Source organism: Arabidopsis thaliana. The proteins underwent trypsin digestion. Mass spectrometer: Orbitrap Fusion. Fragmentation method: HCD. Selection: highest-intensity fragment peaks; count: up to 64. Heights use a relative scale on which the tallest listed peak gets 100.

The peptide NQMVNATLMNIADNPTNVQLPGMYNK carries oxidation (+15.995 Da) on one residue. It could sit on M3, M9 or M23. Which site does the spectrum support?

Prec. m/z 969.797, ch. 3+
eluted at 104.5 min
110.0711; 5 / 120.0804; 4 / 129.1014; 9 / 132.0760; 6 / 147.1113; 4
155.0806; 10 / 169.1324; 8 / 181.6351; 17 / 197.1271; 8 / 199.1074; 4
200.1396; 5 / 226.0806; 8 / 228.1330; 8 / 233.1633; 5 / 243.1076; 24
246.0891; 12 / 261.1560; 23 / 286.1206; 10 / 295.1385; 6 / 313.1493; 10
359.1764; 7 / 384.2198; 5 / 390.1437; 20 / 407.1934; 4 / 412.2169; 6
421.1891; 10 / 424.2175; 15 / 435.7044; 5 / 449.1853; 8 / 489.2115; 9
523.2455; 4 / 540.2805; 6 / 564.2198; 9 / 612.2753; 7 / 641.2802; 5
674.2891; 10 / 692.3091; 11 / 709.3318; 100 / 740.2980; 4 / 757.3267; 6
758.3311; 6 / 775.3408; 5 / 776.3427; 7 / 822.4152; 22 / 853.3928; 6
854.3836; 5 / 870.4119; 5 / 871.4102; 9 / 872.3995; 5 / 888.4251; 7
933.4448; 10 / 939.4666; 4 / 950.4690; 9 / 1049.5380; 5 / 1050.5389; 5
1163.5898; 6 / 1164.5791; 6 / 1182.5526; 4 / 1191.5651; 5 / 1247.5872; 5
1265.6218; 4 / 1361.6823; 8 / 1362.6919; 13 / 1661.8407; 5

The position is M3, as in NQM[+15.9949]VNATLMNIADNPTNVQLPGMYNK. Looking at b_3 at 390.1437, b_4 at 489.2115 and b_6 at 674.2891, the match is with M3, not with M9. Looking at b_3 at 390.1437, y_6 at 709.3318 and y_7 at 822.4152, the match is with M3, not with M23.

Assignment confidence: 0.99
Fragment ions: y_1-H2O at 129.1014 | y_1 at 147.1113 | internal PG at 155.0806 | internal PT at 199.1074 | internal NI-CO at 200.1396 | b_2-NH3 at 226.0806 | internal NI at 228.1330 | b_2 at 243.1076 | internal MN at 246.0891 | y_2 at 261.1560 | internal PGM at 286.1206 | internal NPT-H2O at 295.1385 | internal NPT at 313.1493 | internal LMN at 359.1764 | b_3 at 390.1437 | y_3-NH3 at 407.1934 | internal PTNV at 412.2169 | y_3 at 424.2175 | internal PGMY at 449.1853 | b_4 at 489.2115 | y_5 at 612.2753 | b_6 at 674.2891 | y_6-NH3 at 692.3091 | y_6 at 709.3318 | b_7-H2O at 757.3267 | b_7 at 775.3408 | y_7 at 822.4152 | b_8-H2O at 870.4119 | b_8-NH3 at 871.4102 | b_8 at 888.4251 | y_8-NH3 at 933.4448 | y_8 at 950.4690 | y_9 at 1049.5380 | y_9 13C at 1050.5389 | y_10 at 1163.5898 | y_11-NH3 at 1247.5872 | y_12 at 1361.6823